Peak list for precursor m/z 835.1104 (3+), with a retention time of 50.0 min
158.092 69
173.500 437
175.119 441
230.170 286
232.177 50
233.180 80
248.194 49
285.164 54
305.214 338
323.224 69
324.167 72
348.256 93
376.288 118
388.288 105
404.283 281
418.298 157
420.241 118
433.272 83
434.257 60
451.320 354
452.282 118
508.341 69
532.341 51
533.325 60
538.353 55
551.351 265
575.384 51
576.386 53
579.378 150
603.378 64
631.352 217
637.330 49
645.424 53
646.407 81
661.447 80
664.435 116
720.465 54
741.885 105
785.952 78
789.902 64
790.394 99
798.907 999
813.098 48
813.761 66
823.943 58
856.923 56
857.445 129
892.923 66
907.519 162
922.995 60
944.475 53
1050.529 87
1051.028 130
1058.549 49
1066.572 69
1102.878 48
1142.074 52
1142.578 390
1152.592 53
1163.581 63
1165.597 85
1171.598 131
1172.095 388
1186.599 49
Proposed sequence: (tmtpro)-VFLQDNPSRPTSPEAGNTLR (confident)
Mods: a TMTpro tag on the N-terminus; Molecular formula: C102[13C]7H176N30[15N]2O35; Mass error: -2.3 ppm; Matched intensity: 48%; Backbone bonds with an ion: 10 of 19; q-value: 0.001; Source protein: Anaphase-promoting complex subunit 2 (Anapc2, F7EWF8); Position in protein: 317-336; Species: Rattus norvegicus; Observed mass: 2502.309 Da; Residues the ladder does not order: Q4-D5, P7-R9, P10-T11, P13-E14, A15-L19
Ion assignments:
y1: 175.119
y6: 631.352
y8: 857.445
y9: 944.475
y11: 1142.578
y14++: 741.885
y15++: 798.907
y19++: 1050.529
b1: 404.283
b2: 551.351
b3: 664.435
b5: 907.519
b12++: 823.943
y1-NH3: 158.092
y15-H2O++: 789.902
y15-NH3++: 790.394
a1: 376.288
tag ion: 305.214
y19++ iso1: 1051.028

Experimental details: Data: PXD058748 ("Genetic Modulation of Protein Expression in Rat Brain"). Derived from Rattus norvegicus. Sample details: material: whole brain. Digested with trypsin. Acquisition details: instrument Orbitrap Fusion, fragmentation HCD.